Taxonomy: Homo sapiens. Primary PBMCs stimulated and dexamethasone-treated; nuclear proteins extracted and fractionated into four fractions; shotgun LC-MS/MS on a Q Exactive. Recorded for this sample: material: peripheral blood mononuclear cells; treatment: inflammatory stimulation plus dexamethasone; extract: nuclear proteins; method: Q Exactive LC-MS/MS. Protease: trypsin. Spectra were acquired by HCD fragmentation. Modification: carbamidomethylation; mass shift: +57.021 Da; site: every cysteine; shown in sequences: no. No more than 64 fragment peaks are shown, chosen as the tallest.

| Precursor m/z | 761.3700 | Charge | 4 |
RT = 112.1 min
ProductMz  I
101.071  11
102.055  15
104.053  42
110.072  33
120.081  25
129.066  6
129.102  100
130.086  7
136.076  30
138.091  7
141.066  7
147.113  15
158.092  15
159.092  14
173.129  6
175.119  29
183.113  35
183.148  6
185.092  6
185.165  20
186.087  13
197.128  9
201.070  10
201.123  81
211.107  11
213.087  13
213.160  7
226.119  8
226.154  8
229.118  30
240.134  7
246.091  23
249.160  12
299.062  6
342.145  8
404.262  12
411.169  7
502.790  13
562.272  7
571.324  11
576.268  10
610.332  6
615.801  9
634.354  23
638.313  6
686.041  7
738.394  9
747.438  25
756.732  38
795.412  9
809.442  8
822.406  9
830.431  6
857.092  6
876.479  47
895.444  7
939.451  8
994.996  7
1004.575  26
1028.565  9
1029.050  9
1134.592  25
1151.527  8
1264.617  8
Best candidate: EVMNADDPDLQRPDEEAIKEITEKTR
Estimated confidence: probable, 90%
PTMs: none
Elemental formula: C126H208N36O49S
Precursor mass error: -3.4 ppm
Intensity explained: 51%
Cleavages seen: 10 of 25
From protein: SNW domain-containing protein 1 (SNW1, Q13573)
Matched peaks:
  201.123 a2
  876.479 y7
  104.053 imm M
  756.732 y19+++
  229.118 b2
  175.119 y1
  1004.575 y8
  747.438 y6
  1134.592 y19++
  246.091 int(MN)
  634.354 y5
  102.055 a1
  158.092 y1-NH3
  502.790 y8++
  213.087 int(DP)
  186.087 int(NA)
  404.262 y3
  101.071 imm Q
  211.107 b2-H2O
  1028.565 y17++
  342.145 b3-H2O
  686.041 y17+++
  857.092 y22+++
  610.332 int(PDLQR)
  185.092 int(DP-CO)